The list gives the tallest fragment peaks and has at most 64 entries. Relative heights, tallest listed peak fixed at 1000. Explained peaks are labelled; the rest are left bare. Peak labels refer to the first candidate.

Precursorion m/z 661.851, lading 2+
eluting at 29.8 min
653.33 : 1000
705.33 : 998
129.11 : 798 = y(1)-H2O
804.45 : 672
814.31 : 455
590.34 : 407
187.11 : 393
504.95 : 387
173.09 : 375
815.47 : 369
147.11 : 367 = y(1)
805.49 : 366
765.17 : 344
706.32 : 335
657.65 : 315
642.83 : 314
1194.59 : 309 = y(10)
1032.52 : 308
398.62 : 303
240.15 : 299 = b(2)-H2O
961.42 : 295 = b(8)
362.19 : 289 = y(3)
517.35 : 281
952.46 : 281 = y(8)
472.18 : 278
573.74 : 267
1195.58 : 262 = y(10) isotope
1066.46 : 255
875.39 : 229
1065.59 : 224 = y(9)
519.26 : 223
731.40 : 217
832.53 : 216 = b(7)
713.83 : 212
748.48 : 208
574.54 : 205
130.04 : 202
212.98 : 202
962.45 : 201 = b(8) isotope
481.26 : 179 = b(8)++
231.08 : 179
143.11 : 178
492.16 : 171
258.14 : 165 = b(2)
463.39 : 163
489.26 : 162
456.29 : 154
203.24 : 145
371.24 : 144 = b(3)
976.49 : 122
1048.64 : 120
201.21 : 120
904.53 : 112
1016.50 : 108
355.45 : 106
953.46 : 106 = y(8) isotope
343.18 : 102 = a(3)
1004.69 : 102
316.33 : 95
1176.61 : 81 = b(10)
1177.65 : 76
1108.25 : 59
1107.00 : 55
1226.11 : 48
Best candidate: KELNSFLESQK
How sure: very strong
Modified residues: none; Species: Mus musculus; Neutral mass: 1321.687 Da; Order taken from the database: N4-L7, S9-Q10

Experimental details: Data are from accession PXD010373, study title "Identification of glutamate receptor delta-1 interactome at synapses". Sample source (organism): Mus musculus. Conditions of this sample: strain: Swiss; material: brain synaptic membrane fraction; time: postnatal day 15; extract: immunoprecipitation, on-bead tryptic digest. The peptides come from proteins digested with trypsin. Setup: Orbitrap Fusion Lumos, HCD. Expect fragment mass errors of up to 0.5 m/z.